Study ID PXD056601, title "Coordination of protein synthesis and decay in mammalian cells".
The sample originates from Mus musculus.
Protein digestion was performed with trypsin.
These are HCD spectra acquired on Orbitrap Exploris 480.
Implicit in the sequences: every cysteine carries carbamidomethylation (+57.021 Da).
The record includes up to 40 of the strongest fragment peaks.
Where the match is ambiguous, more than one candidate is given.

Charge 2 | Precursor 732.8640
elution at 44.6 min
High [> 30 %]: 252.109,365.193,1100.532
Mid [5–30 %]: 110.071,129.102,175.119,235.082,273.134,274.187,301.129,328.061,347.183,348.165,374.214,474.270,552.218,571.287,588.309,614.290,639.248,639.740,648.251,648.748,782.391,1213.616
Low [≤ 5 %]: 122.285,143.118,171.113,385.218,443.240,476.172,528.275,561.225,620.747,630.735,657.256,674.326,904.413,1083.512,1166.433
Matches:
1. NHIPVTEQGDAQR: 99%
Monoisotopic mass: 1463.7117 Da | Precursor error: +1.2 ppm | Intensity explained: 63% | Bonds covered: 6 of 12 | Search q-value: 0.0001 | Protein match: Gem-associated protein 6 (Gemin6, Q9CX53) | Location: 112-124 | Protein's organism: Mus musculus | Observed mass: 1463.713 Da
Peak identities: 110.071: imm(H), 175.119: y1, 235.082: b2-NH3, 252.109: b2, 347.183: b3-H2O, 348.165: b3-NH3, 365.193: b3, 374.214: y3, 674.326: y6, 904.413: y8, 1083.512: y10-NH3, 1100.532: y10, 1213.616: y11